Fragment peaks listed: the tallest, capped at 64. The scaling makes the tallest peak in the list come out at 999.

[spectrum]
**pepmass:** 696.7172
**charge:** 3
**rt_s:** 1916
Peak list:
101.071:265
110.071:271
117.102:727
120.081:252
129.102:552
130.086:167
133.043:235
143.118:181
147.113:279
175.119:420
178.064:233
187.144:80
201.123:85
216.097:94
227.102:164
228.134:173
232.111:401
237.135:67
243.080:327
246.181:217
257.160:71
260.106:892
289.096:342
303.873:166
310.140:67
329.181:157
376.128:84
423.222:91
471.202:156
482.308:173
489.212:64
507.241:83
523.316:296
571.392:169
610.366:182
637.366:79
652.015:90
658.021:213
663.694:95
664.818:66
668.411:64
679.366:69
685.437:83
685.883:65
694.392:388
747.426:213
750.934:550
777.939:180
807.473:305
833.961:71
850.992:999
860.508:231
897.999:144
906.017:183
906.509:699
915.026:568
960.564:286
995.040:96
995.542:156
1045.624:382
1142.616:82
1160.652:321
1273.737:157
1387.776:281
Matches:
- VC[+57.0215]QSLINLDGKLHQHVVK - almost certain
Formula: C91H154N28O26S; Mass error: -0.6 ppm; Explained intensity: 70%; From protein: Type 2 phosphatidylinositol 4,5-bisphosphate 4-phosphatase (PIP4P2, Q8N4L2); Location: 60-77; Species: Homo sapiens; Order not shown by the fragments: G10-K11, H15-V16
Peak labels:
mz,ion
147.113,y1
246.181,y2
482.308,y4
610.366,y5
747.426,y6
860.508,y7
1045.624,y9
523.316,y9^2
1160.652,y10
1273.737,y11
637.366,y11^2
1387.776,y12
694.392,y12^2
750.934,y13^2
807.473,y14^2
850.992,y15^2
915.026,y16^2
995.040,y17^2
663.694,y17^3
260.106,b2
129.102,y1-H2O
130.086,y1-NH3
685.883,y12-NH3^2
906.017,y16-H2O^2
906.509,y16-NH3^2
232.111,a2
201.123,int SL
216.097,int QS
228.134,int IN
237.135,int HV
289.096,int C[+57.0215]Q
329.181,int QSL
376.128,int C[+57.0215]QS
489.212,int C[+57.0215]QSL
101.071,immonium Q
110.071,immonium H
133.043,immonium C(cam)
995.542,y17^2 13C

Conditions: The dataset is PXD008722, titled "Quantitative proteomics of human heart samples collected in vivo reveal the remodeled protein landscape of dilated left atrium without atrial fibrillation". The biological source of the sample is Homo sapiens. Experimental condition: material: right atrium biopsy; clinical group: mitral valve regurgitation; fraction: 5. Proteins were proteolysed with trypsin. The instrument was Q Exactive, and the fragmentation method was HCD.